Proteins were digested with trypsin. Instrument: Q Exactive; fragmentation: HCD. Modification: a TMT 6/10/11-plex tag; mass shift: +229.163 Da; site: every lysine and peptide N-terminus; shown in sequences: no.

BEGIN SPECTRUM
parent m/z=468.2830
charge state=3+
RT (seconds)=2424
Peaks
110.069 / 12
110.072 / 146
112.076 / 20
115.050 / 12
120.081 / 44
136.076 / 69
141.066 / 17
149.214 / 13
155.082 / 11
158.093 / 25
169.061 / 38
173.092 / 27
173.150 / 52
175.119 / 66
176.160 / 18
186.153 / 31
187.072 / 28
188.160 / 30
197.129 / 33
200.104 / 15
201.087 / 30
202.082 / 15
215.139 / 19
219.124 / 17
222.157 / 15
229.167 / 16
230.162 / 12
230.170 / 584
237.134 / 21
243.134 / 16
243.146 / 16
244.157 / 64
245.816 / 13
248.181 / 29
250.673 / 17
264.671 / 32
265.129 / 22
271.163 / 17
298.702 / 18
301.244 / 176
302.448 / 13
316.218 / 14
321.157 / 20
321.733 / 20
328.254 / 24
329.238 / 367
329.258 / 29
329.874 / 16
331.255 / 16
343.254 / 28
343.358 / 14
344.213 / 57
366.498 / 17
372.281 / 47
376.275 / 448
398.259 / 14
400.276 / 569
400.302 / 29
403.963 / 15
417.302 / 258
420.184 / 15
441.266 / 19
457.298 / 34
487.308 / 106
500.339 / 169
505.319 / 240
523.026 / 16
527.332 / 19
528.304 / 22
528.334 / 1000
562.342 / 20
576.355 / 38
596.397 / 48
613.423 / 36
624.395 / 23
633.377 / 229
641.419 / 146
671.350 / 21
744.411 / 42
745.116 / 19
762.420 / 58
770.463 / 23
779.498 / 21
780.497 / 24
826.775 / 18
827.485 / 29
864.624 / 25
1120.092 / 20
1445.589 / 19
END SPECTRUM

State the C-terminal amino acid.
The residue is lysine (K).

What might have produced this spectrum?
  VAQIEGAEK (99%)

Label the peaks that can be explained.
528.334 is b3, 230.170 is whole tag, 400.276 is b2, 376.275 is y1, 329.238 is b1, 505.319 is y2, 633.377 is y4, 301.244 is a1, 500.339 is a3, 641.419 is b4, 487.308 is y2-H2O, 244.157 is y2-H2O²⁺, 762.420 is y5, 372.281 is a2, 744.411 is y5-H2O, 576.355 is y3, 169.061 is int(EG-H2O), 613.423 is a4, 201.087 is int(AE), 827.485 is b6, 187.072 is int(EG), 173.092 is int(AE-CO), 770.463 is b5, 624.395 is b4-NH3, 215.139 is int(IE-CO), 243.134 is int(IE), 200.104 is int(AQ)

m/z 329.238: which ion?
At m/z 329.238 the ion is b1, which denotes the first residue (V), charge 1+.

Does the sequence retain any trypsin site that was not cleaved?
No, none.

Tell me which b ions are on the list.
b1, b2, b3, b4, b5 and b6.

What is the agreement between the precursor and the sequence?
The calculated m/z is 468.2817, so the error is +2.7 ppm.